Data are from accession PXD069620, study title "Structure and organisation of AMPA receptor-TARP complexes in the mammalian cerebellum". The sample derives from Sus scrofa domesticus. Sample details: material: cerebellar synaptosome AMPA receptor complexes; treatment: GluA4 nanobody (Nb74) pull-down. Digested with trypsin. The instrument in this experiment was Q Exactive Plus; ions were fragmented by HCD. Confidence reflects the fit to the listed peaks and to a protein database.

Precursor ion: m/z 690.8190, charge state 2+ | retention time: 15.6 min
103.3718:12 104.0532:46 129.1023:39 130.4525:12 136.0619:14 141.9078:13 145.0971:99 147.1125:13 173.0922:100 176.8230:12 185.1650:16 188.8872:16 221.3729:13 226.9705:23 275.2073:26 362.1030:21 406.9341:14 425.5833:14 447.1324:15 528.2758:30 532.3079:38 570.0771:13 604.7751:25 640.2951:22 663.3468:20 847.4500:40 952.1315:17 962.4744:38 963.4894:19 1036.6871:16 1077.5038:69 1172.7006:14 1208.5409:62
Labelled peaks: 147.1125 is y1 +K; 275.2073 is y2 +K; 532.3079 is y5 +AGE; 847.4500 is y8 +SEV; 962.4744 is y9 +D; 1077.5038 is y10 +D; 1208.5409 is y11 +M; 604.7751 is y11++; 640.2951 is y12++ +A; 173.0922 is b2 +TA; 129.1023 is y1-H2O; 145.0971 is a2; 362.1030 is internal MDD; 447.1324 is internal DDSE; 104.0532 is M immonium
Possible peptides:
1) TAMDDSEVAGEKK (prob. 0.99)
PTMs: none
Calculated mass: 1379.6239 Da
Intensity explained: 69%
Bond coverage: 8 of 12
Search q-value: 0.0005
Precursor neutral mass: 1379.623 Da
Residues the ladder does not order: S6-V8, A9-E11